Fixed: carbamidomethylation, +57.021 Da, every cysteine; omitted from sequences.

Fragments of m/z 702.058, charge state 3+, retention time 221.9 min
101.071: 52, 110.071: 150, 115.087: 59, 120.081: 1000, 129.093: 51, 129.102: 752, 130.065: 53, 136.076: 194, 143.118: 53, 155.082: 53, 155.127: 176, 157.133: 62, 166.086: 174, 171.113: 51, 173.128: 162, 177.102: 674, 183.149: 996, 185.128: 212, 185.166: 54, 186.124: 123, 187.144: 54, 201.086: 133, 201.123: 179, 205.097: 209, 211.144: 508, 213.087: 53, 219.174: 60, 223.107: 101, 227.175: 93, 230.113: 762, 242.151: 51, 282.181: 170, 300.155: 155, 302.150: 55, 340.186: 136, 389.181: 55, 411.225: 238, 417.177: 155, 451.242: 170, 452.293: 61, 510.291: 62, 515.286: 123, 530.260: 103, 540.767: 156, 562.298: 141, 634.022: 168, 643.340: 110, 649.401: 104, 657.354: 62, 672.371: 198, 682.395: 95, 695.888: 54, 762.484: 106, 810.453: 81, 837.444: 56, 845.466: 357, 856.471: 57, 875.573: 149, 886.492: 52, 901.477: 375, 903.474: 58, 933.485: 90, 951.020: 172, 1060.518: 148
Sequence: GFPIAEVFTLKPLEFGKPN
Certainty: fairly high, 90%
Modified residues: none
Molecular formula: C102H154N22O26
Theoretical neutral mass: 2103.1405 Da
Taxon: Homo sapiens
Observed mass: 2103.152 Da
Order not shown by the fragments: G1-F2, I4-V7, F8-L10, P12-E14, G16-K17, P18-N19
Identified fragments: 230.113: y2, 562.298: y5, 901.477: y8, 451.242: y8(2+), 515.286: y9(2+), 695.888: y12(2+), 634.022: y17(3+), 205.097: b2, 302.150: b3, 845.466: b15(2+), 213.087: y2-NH3, 177.102: a2, 282.181: int PIA, 300.155: int AEV, 340.186: int PLE, 411.225: int PIAE, 510.291: int PIAEV, 672.371: int PLEFGK, 120.081: immonium F

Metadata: The sample was sourced from Homo sapiens. Recorded for this sample: material: formalin-fixed paraffin-embedded tumor tissue; clinical group: diffuse large B-cell lymphoma; mixed: patient tumor and super-SILAC cell line standard; extract: tryptic peptides, strong anion exchange fractionation. Spectra were acquired by HCD fragmentation.